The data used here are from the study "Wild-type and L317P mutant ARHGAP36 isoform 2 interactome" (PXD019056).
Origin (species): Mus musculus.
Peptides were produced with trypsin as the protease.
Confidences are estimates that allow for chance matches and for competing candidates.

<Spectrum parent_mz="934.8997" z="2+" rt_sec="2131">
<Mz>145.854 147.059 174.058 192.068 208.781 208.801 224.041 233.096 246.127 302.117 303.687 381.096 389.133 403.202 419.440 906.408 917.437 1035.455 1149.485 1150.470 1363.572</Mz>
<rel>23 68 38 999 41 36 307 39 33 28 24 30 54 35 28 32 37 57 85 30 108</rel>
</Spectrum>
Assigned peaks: {"y3": 403.202, "y7": 906.408, "y8": 1035.455, "y9": 1149.485, "y11": 1363.572, "b2": 233.096, "b3-H2O": 389.133}
Leading candidate: MTC[Propionamide]VDVNEC[Propionamide]SELNNR (0.90)
Modified residues: propionamide on C3 and propionamide on C9; Molecular formula: C72H121N23O29S3; Monoisotopic mass: 1867.7863 Da; Matched intensity: 19%; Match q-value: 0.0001; Protein: Latent-transforming growth factor beta-binding protein 1 (Ltbp1, Q8CG19); Protein positions: 1649-1663